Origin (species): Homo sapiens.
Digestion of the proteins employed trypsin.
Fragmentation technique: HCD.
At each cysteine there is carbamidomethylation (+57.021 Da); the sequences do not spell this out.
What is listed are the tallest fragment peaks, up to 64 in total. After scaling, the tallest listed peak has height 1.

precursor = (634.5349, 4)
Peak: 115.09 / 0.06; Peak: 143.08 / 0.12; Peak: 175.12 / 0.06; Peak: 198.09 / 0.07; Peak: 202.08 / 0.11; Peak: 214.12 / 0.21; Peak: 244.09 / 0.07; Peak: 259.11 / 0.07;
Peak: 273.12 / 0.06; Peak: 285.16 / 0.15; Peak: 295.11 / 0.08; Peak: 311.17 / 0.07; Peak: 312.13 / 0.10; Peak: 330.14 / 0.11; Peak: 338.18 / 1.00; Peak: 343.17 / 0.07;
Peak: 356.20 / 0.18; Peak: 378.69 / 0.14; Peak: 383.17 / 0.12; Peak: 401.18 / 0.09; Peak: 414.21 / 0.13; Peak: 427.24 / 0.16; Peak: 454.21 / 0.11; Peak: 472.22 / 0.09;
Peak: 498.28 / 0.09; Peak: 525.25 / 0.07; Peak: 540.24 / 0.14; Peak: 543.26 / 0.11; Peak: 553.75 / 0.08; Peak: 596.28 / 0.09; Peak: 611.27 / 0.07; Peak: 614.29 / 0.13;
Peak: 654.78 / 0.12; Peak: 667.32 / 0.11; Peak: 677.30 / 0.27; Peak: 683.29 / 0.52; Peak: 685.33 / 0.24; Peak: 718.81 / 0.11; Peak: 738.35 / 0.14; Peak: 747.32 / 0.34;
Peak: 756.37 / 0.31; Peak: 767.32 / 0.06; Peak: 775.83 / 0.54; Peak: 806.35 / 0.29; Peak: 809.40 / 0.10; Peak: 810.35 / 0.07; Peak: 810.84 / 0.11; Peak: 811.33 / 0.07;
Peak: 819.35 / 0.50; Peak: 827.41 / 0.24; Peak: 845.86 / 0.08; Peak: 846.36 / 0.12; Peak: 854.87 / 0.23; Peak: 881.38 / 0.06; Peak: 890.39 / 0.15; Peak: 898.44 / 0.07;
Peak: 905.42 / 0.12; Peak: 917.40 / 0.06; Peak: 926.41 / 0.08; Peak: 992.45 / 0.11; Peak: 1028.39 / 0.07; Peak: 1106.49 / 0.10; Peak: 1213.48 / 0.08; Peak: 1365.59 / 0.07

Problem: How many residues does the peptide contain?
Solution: Length: 29 residues.

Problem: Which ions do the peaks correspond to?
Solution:
| m/z | ion |
|---|---|
| 175.12 | y1 |
| 338.18 | y2 |
| 540.24 | y4 |
| 677.30 | y5 |
| 806.35 | y6 |
| 905.42 | y7 |
| 992.45 | y8 |
| 1106.49 | y9 |
| 553.75 | y9^2 |
| 611.27 | y10^2 |
| 654.78 | y11^2 |
| 683.29 | y12^2 |
| 718.81 | y13^2 |
| 747.32 | y14^2 |
| 775.83 | y15^2 |
| 819.35 | y16^2 |
| 854.87 | y17^2 |
| 890.39 | y18^2 |
| 259.11 | b4 |
| 330.14 | b5 |
| 401.18 | b6 |
| 472.22 | b7 |
| 543.26 | b8 |
| 614.29 | b9 |
| 685.33 | b10 |
| 756.37 | b11 |
| 827.41 | b12 |
| 898.44 | b13 |
| 767.32 | y15-NH3^2 |
| 810.35 | y16-H2O^2 |
| 810.84 | y16-NH3^2 |
| 845.86 | y17-H2O^2 |
| 881.38 | y18-H2O^2 |
| 312.13 | b5-H2O |
| 383.17 | b6-H2O |
| 454.21 | b7-H2O |
| 525.25 | b8-H2O |
| 596.28 | b9-H2O |
| 667.32 | b10-H2O |
| 738.35 | b11-H2O |
| 809.40 | b12-H2O |
| 115.09 | internal AA-CO |
| 143.08 | internal AA |
| 202.08 | internal NS |
| 214.12 | internal AAA |
| 273.12 | internal GGSA |
| 285.16 | internal AAAA |
| 846.36 | y17-H2O^2 13C |

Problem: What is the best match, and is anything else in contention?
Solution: GGGSAAAAAAAAASGGAGSDNSVEHSDYR (99%)

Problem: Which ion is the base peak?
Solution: m/z 338.18 represents y2, namely the last 2 residues (YR), charge 1+.